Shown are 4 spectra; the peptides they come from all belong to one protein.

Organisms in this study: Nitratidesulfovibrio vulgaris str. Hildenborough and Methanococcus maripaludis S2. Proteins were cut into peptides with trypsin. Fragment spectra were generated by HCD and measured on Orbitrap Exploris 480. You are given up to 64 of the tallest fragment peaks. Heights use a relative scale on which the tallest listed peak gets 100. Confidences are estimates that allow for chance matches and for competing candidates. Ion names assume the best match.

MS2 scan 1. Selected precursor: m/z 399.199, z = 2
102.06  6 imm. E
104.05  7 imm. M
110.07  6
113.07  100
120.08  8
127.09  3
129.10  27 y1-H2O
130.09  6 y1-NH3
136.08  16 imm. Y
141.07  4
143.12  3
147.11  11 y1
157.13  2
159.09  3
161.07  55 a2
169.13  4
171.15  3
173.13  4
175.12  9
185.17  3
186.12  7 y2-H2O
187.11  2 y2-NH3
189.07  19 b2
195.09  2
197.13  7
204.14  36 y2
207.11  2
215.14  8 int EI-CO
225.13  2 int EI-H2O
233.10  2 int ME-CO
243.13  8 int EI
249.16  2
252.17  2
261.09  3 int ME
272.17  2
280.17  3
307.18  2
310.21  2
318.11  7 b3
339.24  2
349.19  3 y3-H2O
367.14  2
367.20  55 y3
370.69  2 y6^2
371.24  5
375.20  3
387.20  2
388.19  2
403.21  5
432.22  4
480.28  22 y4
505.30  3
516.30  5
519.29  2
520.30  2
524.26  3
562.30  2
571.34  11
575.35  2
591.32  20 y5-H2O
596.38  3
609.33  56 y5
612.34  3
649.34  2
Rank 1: GMEIYGK
Reliability: very strong, 99%
Also possible: none

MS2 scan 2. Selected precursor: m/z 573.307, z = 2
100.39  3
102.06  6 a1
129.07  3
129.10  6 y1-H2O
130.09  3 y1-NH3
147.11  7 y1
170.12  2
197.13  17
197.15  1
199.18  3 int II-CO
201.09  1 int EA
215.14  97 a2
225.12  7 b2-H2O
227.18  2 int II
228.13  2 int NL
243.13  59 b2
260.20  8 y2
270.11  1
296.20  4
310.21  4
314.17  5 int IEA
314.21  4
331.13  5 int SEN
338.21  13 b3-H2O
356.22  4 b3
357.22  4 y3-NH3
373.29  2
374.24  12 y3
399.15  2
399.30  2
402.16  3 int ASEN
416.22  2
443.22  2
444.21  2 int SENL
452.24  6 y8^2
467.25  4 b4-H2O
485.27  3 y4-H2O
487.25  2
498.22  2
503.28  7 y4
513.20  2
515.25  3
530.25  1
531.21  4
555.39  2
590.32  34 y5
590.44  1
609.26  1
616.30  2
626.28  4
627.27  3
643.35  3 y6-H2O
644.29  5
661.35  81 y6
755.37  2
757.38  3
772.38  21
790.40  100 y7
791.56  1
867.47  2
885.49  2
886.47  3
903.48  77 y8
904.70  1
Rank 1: EIIEASENLK
Reliability: very strong, 99%
Also possible: none

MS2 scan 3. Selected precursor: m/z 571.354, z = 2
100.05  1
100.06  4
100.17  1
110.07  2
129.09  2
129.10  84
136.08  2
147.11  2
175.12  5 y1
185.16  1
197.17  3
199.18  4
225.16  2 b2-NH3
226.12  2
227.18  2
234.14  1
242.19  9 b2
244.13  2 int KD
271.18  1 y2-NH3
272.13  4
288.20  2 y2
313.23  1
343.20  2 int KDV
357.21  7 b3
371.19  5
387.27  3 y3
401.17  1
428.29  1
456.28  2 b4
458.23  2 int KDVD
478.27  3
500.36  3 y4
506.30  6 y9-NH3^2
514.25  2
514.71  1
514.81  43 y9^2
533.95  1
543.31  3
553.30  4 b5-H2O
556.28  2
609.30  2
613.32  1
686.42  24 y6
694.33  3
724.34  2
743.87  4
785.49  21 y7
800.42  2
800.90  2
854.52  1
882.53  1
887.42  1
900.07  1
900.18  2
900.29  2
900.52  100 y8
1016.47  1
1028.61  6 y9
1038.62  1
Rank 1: IKDVDALVIR
Reliability: very strong, 99%
Also possible: none

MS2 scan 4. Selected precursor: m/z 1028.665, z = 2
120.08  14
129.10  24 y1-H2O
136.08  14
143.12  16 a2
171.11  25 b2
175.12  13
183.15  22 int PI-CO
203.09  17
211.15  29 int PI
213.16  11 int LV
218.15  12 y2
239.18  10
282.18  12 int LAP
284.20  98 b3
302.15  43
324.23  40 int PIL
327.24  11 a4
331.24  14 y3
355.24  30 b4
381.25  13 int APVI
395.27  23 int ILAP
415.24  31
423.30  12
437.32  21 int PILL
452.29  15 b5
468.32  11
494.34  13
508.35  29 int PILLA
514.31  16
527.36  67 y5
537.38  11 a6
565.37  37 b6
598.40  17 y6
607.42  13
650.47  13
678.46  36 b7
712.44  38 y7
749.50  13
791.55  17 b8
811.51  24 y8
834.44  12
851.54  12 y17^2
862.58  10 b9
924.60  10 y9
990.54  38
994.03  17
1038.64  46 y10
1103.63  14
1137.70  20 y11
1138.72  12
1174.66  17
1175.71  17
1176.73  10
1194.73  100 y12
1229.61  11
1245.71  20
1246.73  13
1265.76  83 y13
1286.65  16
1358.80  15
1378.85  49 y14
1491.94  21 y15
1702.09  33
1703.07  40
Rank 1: GILAPILLAGVNLVNAPVIAK
Reliability: strong, 90%
Also possible: none

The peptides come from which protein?
D-3-phosphoglycerate dehydrogenase (serA, Q6LWW6, Methanococcus maripaludis).

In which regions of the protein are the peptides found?
IKDVDALVIR (39-48), EIIEASENLK (56-65), GMEIYGK (134-140), GILAPILLAGVNLVNAPVIAK (371-391).

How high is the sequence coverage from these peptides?
Out of 523 residues, 48; that is 9%.